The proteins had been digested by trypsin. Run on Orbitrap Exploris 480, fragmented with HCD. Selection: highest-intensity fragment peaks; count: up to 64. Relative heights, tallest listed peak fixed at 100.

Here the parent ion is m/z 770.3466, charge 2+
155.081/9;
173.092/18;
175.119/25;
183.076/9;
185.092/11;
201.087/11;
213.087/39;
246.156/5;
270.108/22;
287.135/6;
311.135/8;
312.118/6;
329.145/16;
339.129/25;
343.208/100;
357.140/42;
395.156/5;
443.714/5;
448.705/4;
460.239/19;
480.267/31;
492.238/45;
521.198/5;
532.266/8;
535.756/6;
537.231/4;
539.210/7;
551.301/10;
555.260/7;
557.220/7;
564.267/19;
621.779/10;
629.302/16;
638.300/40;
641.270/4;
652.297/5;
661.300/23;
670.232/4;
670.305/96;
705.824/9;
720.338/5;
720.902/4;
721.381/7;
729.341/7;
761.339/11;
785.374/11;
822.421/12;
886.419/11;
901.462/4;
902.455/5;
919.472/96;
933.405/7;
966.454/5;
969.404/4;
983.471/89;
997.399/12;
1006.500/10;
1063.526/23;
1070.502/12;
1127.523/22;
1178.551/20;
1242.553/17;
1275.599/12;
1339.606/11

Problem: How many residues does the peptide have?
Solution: Its length is 15 residues.

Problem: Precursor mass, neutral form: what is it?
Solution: Evaluating 2 × (m/z − 1.00728) gives 1538.679 Da.

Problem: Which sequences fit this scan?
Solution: EAPDGSPTM(+15.99)SAHPAR [99%]

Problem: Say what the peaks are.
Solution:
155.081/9 unknown;
173.092/18 a2;
175.119/25 y1;
183.076/9 b2-H2O;
185.092/11 int. SP;
201.087/11 b2;
213.087/39 int. PD;
246.156/5 y2;
270.108/22 int. PDG;
287.135/6 unknown;
311.135/8 unknown;
312.118/6 unknown;
329.145/16 unknown;
339.129/25 unknown;
343.208/100 y3;
357.140/42 int. PDGS;
395.156/5 b4-H2O;
443.714/5 y8++;
448.705/4 unknown;
460.239/19 y9-CH4SO++;
480.267/31 y4;
492.238/45 y9++;
521.198/5 unknown;
532.266/8 y11-CH4SO++;
535.756/6 y10++;
537.231/4 unknown;
539.210/7 b6-H2O;
551.301/10 y5;
555.260/7 y11-H2O++;
557.220/7 b6;
564.267/19 y11++;
621.779/10 y12++;
629.302/16 unknown;
638.300/40 unknown;
641.270/4 int. PTM(+15.99)SAH;
652.297/5 unknown;
661.300/23 y13-H2O++;
670.232/4 unknown;
670.305/96 y13++;
705.824/9 y14++;
720.338/5 unknown;
720.902/4 unknown;
721.381/7 unknown;
729.341/7 unknown;
761.339/11 p-H2O++;
785.374/11 y7;
822.421/12 y8-CH4SO;
886.419/11 y8;
901.462/4 unknown;
902.455/5 unknown;
919.472/96 y9-CH4SO;
933.405/7 unknown;
966.454/5 unknown;
969.404/4 unknown;
983.471/89 y9;
997.399/12 unknown;
1006.500/10 y10-CH4SO;
1063.526/23 y11-CH4SO;
1070.502/12 y10;
1127.523/22 y11;
1178.551/20 y12-CH4SO;
1242.553/17 y12;
1275.599/12 y13-CH4SO;
1339.606/11 y13

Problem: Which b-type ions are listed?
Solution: b2 and b6.

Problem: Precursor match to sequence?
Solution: We calculate m/z 770.3465, so the error is +0.2 ppm.

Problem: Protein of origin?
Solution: Nucleolar protein 10 (MARPO_0081s0079, A0A2R6WKJ1), residues 20 to 34.

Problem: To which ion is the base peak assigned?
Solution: m/z 343.208 is y3: the last 3 residues (PAR), charge 1+.